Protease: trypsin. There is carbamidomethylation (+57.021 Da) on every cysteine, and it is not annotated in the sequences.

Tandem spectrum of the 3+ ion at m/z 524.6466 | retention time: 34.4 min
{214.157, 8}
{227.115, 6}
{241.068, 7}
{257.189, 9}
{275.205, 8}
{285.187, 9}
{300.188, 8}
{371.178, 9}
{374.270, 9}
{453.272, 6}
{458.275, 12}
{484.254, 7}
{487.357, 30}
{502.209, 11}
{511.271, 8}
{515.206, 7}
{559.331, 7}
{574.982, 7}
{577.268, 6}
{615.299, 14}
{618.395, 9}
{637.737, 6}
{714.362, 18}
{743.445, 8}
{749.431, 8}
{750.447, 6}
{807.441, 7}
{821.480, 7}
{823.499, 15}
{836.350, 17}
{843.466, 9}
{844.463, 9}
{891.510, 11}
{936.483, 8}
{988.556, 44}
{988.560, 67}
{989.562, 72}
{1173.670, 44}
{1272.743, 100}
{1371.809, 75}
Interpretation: SLVVGKPAAMMLVKK
Certainty: confident, 99%
Chemical formula: C71H130N18O17S2; Theoretical neutral mass: 1570.9303 Da; Share of listed intensity explained: 65%; Backbone bonds with an ion: 10 of 14; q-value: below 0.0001; Neutral mass: 1570.918 Da; Order not shown by the fragments: S1-L2, G5-K6
Marked peaks:
275.205: y2+
285.187: VGK internal
300.188: b3+
374.270: y3+
487.357: y4+
502.209: PAAMM internal
618.395: y5+
749.431: y6+
823.499: b9+
891.510: y8+
988.560: y9+
989.562: y9+ 13C
1173.670: y11+
1272.743: y12+
1371.809: y13+